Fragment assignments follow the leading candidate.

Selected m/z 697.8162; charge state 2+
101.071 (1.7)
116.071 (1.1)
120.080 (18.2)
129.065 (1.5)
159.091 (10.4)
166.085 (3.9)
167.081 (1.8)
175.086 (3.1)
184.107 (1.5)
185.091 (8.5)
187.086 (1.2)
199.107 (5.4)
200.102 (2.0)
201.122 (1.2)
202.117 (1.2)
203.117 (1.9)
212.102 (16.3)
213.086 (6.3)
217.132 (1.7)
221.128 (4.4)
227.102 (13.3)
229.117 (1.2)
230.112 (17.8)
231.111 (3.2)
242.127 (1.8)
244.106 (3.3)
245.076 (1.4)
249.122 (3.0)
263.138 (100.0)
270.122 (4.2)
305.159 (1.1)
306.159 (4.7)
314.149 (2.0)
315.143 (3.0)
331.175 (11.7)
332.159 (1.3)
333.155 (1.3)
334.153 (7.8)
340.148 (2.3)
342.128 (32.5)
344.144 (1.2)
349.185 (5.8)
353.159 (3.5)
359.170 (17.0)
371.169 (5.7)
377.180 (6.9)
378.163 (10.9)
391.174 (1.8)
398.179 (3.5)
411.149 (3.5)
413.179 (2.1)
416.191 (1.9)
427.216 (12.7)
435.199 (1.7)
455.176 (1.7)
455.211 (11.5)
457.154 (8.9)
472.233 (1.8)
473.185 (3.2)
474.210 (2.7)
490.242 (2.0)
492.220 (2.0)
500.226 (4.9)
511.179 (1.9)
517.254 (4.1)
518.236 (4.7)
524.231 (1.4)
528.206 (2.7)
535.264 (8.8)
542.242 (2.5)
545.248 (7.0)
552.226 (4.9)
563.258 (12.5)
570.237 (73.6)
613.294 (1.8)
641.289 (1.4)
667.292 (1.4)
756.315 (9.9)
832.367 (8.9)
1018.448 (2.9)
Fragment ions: y1 (166.085), y2 (263.138), y3 (378.163), y7 (832.367), y8 (1018.448), b2 (129.065), b3 (230.112), b4 (377.180), b5 (563.258), b3-H2O (212.102), b4-H2O (359.170), b5-H2O (545.248), a2 (101.071), a3 (202.117), a4 (349.185), a5 (535.264), int(DP-CO) (185.091), int(PE-CO) (199.107), int(DI-CO) (201.122), int(DP) (213.086), int(TF-CO) (221.128), int(PE) (227.102), int(DI) (229.117), int(TF-H2O) (231.111), int(ED) (245.076), int(TF) (249.122), int(FW-CO) (306.159), int(FW) (334.153), int(PED) (342.128), int(DID) (344.144), int(WPE) (413.179), int(TFW) (435.199), int(PEDI) (455.211), int(EDID) (473.185), int(WPED) (528.206), int(PEDID) (570.237), int(PEDIDP) (667.292), Imm-F (120.080), Imm-W (159.091)
Top candidate: GATFWPEDIDPF
Confidence in the match: 99%
PTMs: none; Formula: C67H87N13O20; Monoisotopic mass: 1393.6190 Da; Precursor mass error: -0.8 ppm; Source protein: Acidic mammalian chitinase-like (LOC116305530, A0A6P8IZG9); Protein positions: 36-47

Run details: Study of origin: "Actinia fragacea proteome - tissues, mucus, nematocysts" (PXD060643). The sample was sourced from Actinia fragacea. Recorded for this sample: extract: SDT buffer protein extract, trypsin digest. Proteins were digested with trypsin. How were the spectra acquired? On Q Exactive HF, using HCD.